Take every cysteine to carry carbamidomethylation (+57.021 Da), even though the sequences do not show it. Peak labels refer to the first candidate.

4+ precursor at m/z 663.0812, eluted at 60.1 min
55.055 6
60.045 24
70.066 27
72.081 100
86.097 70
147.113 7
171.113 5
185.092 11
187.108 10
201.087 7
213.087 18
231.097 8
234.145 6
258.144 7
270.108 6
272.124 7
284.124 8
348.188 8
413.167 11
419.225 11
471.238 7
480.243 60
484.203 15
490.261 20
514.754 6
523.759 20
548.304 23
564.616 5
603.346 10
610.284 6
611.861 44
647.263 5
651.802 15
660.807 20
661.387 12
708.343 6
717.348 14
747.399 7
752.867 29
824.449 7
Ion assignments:
y1: 147.113
y4: 348.188
y5: 419.225
y6: 490.261
y7: 603.346
y9: 747.399
y11(2+): 480.243
y12(2+): 523.759
b11(2+): 610.284
b12(2+): 660.807
b13(2+): 717.348
b14(2+): 752.867
y2-NH3: 187.108
y11-H2O(2+): 471.238
y12-H2O(2+): 514.754
b2-H2O: 185.092
b12-H2O(2+): 651.802
b13-H2O(2+): 708.343
internal-AV: 171.113
internal-PD: 213.087
internal-AVS: 258.144
internal-PDG: 270.108
immonium S: 60.045
immonium P: 70.066
immonium V: 72.081
immonium L/I: 86.097
Interpretation: TTHHGHTGYLNTLAVSPDGSLAASGGK, probability 90%
Modified residues: none | Precursor mass error: +0.5 ppm | Bonds covered: 12 of 26 | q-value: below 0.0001 | Measured neutral mass: 2648.296 Da

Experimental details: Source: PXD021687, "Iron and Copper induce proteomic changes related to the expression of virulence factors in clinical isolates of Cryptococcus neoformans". The sample was taken from Cryptococcus neoformans VNI. Experimental condition: strain: clinical isolate 2807 (VNI); material: cytoplasmic protein extract of yeast cells; medium: minimal medium. The proteins underwent trypsin digestion. Spectra from Q Exactive HF.